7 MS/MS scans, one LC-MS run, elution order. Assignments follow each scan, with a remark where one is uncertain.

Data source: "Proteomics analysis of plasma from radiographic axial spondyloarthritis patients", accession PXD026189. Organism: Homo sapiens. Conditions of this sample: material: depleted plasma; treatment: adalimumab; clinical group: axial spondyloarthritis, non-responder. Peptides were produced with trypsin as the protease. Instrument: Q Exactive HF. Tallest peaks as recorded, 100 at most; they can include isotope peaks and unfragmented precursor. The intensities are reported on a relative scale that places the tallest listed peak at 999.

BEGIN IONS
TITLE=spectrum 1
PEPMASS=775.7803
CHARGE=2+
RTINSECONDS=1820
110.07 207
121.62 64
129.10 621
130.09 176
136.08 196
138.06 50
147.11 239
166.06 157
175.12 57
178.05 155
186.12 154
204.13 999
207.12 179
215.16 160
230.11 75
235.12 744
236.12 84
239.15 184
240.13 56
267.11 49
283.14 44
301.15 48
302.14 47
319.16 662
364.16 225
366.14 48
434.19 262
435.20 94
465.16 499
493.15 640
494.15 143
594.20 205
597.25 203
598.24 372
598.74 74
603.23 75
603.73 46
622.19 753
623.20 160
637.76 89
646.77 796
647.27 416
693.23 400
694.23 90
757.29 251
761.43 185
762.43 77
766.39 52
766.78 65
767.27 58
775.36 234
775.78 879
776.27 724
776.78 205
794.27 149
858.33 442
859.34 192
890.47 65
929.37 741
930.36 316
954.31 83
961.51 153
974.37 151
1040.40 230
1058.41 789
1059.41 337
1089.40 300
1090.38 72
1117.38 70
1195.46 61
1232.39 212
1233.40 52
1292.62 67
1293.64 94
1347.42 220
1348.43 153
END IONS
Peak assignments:
147.11 y1
204.13 y2
319.16 y3
434.19 y4
597.25 y5
757.29 y6
858.33 y7
929.37 y8
1058.41 y9
1195.46 y10
598.24 y10^2+
646.77 y11^2+
493.15 b4
622.19 b5
693.23 b6
794.27 b7
954.31 b8
1117.38 b9
1232.39 b10
1347.42 b11
129.10 y1-H2O
130.09 y1-NH3
186.12 y2-H2O
301.15 y3-H2O
302.14 y3-NH3
1040.40 y9-H2O
637.76 y11-H2O^2+
465.16 a4
594.20 a5
766.78 parent-H2O^2+
767.27 parent-NH3^2+
775.78 parent^2+
207.12 internal-PH-CO
235.12 internal-PH
267.11 internal-HE
364.16 internal-PHE
435.20 internal-PHEA
110.07 imm H
136.08 imm Y
236.12 internal-PH isotope
494.15 b4 isotope
598.74 y10^2+ isotope
623.20 b5 isotope
647.27 y11^2+ isotope
694.23 b6 isotope
776.27 parent^2+ isotope
776.78 parent^2+ 2nd isotope
1059.41 y9 isotope
1233.40 b10 isotope
1348.43 b11 isotope
Ranked matches:
#1 C[Pyro-carbamidomethyl]DPHEATC[Carbamidomethyl]YDDGK - more likely than not

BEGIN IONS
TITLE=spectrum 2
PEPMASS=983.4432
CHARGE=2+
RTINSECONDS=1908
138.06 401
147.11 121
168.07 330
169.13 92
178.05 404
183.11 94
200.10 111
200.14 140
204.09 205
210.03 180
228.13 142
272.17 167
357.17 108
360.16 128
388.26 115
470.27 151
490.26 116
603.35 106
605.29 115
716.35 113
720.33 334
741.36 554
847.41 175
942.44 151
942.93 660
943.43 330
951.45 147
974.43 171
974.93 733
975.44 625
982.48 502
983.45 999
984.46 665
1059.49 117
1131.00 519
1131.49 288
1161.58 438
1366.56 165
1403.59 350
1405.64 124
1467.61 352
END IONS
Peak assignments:
147.11 y1
388.26 y3
603.35 y5
847.41 y7
1161.58 y9
1405.64 y11
228.13 b2
357.17 b3
200.14 a2
974.43 parent-H2O^2+
974.93 parent-NH3^2+
975.44 parent-NH3^2+ isotope
Ranked matches:
#1 QVEGM[Oxidation]EDWKQ[Deamidated]DSQLQK - highly likely
Theoretical neutral mass: 1964.8786 Da
Precursor error: -3.4 ppm
Bond coverage: 8 of 15
Organism: Homo sapiens
Residues the ladder does not order: Q1-V2, G4-M5, E6-D7, W8-K9, Q10-D11, S12-Q13, L14-Q15

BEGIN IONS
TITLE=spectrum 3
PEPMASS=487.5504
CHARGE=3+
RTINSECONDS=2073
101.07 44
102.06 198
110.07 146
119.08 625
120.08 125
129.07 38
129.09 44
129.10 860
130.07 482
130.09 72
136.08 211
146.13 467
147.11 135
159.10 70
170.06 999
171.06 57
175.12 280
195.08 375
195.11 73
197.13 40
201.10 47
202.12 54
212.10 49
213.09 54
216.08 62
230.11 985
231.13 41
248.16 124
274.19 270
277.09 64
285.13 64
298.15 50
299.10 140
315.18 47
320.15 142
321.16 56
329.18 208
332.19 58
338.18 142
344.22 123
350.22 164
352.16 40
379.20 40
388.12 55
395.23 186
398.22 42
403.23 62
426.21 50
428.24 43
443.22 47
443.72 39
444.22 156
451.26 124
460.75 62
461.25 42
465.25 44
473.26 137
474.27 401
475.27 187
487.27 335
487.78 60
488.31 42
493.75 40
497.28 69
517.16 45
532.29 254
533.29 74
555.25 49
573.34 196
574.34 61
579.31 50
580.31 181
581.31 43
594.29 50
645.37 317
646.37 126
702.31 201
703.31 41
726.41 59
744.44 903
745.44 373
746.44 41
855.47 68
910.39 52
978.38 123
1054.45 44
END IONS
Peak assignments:
147.11 y1
230.11 b2
329.18 b3
428.24 b4
129.10 y1-H2O
130.09 y1-NH3
212.10 b2-H2O
213.09 b2-NH3
202.12 a2
101.07 imm Q
102.06 imm E
136.08 imm Y
Ranked matches:
#1 TQVVDC[Carbamidomethyl]GEYTC[Carbamidomethyl]K as its M+1 isotope - about even

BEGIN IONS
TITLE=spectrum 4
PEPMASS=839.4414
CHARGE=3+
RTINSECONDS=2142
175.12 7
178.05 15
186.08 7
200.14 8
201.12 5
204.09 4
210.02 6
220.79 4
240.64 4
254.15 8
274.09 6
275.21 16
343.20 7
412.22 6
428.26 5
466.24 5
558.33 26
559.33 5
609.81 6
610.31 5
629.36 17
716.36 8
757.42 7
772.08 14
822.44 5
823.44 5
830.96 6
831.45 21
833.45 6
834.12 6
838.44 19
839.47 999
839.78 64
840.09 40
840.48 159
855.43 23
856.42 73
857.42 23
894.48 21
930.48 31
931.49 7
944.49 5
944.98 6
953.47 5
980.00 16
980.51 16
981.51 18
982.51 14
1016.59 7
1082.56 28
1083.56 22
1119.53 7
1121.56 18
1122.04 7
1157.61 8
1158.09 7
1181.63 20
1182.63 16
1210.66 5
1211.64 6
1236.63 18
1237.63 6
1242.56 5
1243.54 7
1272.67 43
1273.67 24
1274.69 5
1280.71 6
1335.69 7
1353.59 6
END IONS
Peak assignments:
275.21 y2
558.33 y5
629.36 y6
757.42 y7
894.48 y8
981.51 y9
1082.56 y10
1181.63 y11
1280.71 y12
830.96 y16^2+
856.42 b7
953.47 b8
1236.63 b11
1335.69 b12
944.49 b17^2+
980.00 b18^2+
1121.56 b21^2+
822.44 y16-NH3^2+
1119.53 b10-H2O
609.81 b11-H2O^2+
201.12 a2
833.45 parent-H2O^3+
412.22 internal-PGEK
559.33 y5 isotope
610.31 b11-H2O^2+ isotope
857.42 b7 isotope
944.98 b17^2+ isotope
980.51 b18^2+ isotope
982.51 y9 isotope
1083.56 y10 isotope
1182.63 y11 isotope
1237.63 b11 isotope
Ranked matches:
#1 N[Deamidated]ILDRQDPPSVVVTSHQAPGEKK - about even
#2 NILDRQ[Deamidated]DPPSVVVTSHQAPGEKK - about even
Organism: Homo sapiens

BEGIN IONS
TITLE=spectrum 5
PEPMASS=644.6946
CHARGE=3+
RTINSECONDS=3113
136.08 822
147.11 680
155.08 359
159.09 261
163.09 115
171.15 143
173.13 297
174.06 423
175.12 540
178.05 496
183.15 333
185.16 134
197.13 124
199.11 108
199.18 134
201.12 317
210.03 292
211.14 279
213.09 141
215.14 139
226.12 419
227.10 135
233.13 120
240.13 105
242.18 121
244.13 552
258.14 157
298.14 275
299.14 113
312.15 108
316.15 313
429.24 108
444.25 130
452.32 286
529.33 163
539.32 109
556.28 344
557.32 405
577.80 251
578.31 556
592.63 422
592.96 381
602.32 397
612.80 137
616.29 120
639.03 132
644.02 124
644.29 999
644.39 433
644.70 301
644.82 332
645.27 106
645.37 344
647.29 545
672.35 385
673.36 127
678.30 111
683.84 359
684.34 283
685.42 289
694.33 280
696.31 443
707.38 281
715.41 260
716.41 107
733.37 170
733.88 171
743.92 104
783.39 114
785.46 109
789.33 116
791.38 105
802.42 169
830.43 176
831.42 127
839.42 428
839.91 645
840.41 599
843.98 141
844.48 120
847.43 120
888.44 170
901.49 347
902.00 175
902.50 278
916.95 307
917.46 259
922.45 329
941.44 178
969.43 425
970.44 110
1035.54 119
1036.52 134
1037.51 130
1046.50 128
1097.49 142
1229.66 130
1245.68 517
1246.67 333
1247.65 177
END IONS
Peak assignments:
147.11 y1
696.31 y6
1037.51 y9
1247.65 y11
244.13 b2
444.25 b4
557.32 b5
685.42 b6
743.92 b13^2+
258.14 y2-H2O
429.24 y4-NH3
678.30 y6-H2O
1229.66 y11-H2O
226.12 b2-H2O
227.10 b2-NH3
539.32 b5-H2O
529.33 a5
639.03 parent-NH3^3+
644.70 parent^3+
Ranked matches:
#1 KDTVIKPLLVEPEGLEK plus an aluminium ion in place of three protons (+23.958 Da), site not determined - highly likely
Organism: Homo sapiens

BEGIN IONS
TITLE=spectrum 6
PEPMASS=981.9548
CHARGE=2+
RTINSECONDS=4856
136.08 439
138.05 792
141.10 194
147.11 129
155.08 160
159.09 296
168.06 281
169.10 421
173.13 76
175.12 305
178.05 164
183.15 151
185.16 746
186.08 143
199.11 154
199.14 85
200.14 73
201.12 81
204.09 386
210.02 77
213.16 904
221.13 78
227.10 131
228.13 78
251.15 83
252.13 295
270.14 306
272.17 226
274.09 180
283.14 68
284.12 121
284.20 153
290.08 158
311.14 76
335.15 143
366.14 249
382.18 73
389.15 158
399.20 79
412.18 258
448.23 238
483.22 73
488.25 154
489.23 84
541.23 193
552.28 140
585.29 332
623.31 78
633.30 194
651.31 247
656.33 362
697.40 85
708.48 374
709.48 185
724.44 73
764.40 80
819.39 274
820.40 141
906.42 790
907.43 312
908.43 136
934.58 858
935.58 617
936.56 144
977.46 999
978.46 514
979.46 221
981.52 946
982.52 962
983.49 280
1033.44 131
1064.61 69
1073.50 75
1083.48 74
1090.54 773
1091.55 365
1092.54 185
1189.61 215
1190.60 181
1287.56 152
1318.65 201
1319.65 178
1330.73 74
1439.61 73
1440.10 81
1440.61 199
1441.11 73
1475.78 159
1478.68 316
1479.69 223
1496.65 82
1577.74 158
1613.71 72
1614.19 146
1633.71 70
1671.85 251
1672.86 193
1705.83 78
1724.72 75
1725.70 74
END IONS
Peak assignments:
175.12 y1
335.15 y2
448.23 y3
585.29 y4
656.33 y5
819.39 y6
906.42 y7
977.46 y8
489.23 y8^2+
1090.54 y9
1189.61 y10
1318.65 y11
1478.68 y12
1577.74 y13
1705.83 y14
651.31 y11-NH3^2+
284.20 internal-VIA
389.15 internal-VC[Carbamidomethyl]E
136.08 imm Y
820.40 y6 isotope
907.43 y7 isotope
908.43 y7 2nd isotope
978.46 y8 isotope
979.46 y8 2nd isotope
1091.55 y9 isotope
1319.65 y11 isotope
1479.69 y12 isotope
Ranked matches:
#1 QEQVC[Carbamidomethyl]EVIASYAHLC[Carbamidomethyl]R - highly likely
Theoretical neutral mass: 1961.9088 Da
Precursor error: -7.0 ppm
Bond coverage: 14 of 15
Organism: Homo sapiens
Residues the ladder does not order: Q1-E2

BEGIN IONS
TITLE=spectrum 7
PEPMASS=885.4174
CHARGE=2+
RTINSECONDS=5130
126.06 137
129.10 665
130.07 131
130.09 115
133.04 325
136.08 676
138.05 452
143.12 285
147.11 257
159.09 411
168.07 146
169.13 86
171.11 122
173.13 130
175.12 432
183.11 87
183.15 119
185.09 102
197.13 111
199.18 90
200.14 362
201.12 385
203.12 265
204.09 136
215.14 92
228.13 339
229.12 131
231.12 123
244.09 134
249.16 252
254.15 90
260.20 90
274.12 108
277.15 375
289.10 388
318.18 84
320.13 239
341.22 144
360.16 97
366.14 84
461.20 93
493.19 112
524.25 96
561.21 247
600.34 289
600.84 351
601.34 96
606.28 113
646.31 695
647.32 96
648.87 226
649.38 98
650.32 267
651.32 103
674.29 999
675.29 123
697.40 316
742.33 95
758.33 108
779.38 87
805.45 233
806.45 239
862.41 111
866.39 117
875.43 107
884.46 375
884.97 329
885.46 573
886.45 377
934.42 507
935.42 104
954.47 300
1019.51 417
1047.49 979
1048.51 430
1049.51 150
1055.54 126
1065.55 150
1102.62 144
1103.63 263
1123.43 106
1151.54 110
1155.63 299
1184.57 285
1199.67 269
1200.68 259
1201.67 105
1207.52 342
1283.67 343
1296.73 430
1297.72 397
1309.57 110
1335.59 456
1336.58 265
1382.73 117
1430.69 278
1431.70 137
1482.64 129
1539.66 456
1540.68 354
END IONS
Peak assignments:
561.21 b4
674.29 b5
1047.49 b8
524.25 b8^2+
1207.52 b9
1335.59 b10
1482.64 b11
1539.66 b12
133.04 a1
318.18 internal-FGI
493.19 internal-C[Carbamidomethyl]QFG
136.08 imm Y
675.29 b5 isotope
1048.51 b8 isotope
1049.51 b8 2nd isotope
1336.58 b10 isotope
Ranked matches:
#1 C[Carbamidomethyl]RDQ[Deamidated]LPYIC[Carbamidomethyl]QFGIV - almost certain
Theoretical neutral mass: 1768.8277 Da
Precursor error: -4.2 ppm
Bond coverage: 7 of 13
Organism: Homo sapiens
Residues the ladder does not order: C1-Q4, P6-I8, I13-V14